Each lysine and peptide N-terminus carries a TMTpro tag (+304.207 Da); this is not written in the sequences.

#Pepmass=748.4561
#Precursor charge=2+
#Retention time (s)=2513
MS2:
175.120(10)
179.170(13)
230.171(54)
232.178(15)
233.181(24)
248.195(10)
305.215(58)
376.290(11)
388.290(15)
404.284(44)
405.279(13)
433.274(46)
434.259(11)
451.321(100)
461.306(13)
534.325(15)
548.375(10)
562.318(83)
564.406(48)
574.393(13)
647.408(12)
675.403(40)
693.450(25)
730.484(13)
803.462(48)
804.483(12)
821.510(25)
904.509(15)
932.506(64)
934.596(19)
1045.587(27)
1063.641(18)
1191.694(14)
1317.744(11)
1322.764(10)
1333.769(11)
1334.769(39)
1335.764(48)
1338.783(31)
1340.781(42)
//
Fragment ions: 451.321 (y1); 564.406 (y2); 693.450 (y3); 821.510 (y4); 934.596 (y5); 1063.641 (y6); 433.274 (b1); 562.318 (b2); 675.403 (b3); 803.462 (b4); 932.506 (b5); 1045.587 (b6); 804.483 (y4-17); 405.279 (a1); 534.325 (a2); 647.408 (a3); 904.509 (a5); 305.215 (intact tag)
Sequences that fit:
#1 QEIQELK (99%)
Calculated monoisotopic mass: 1494.8903 Da
Error: +4.9 ppm
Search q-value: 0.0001
Protein: Vacuolar protein sorting-associated protein 11 homolog (Vps11, Q91W86)

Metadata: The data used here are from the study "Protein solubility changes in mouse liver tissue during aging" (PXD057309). Sample: Mus musculus. The sample: run type: fraction series; material: liver; fraction: 31. Digestion enzyme: trypsin. Note that the data were acquired on Orbitrap Exploris 480 with HCD fragmentation.